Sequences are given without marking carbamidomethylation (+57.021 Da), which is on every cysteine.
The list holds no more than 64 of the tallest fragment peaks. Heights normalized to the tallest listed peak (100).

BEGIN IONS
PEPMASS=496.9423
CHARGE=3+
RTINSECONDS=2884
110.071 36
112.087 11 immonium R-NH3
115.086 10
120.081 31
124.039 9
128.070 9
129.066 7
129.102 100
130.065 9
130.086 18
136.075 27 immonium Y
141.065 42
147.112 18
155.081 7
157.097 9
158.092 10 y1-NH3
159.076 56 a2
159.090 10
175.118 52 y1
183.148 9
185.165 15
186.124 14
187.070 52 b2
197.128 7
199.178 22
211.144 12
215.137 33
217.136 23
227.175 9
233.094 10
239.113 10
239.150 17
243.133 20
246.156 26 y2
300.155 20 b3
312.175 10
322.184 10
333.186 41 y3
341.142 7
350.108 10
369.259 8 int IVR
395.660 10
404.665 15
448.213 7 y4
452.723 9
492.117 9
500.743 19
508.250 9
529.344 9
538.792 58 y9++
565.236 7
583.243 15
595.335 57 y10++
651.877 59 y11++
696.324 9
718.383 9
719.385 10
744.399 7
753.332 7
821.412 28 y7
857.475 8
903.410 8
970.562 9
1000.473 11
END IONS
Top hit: GELIVRPLYDSAR [very strong, 99%]
Mods: none; Formula: C66H109N19O20; Precursor error: -3.1 ppm; Bond coverage: 8 of 12; Taxon: Nitrospira moscoviensis; Measured neutral mass: 1487.805 Da; Order not shown by the fragments: G1-E2, V5-R6, P7-Y9

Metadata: Taxonomy: Nitrospira moscoviensis. The protease here was trypsin. The data come from Q Exactive.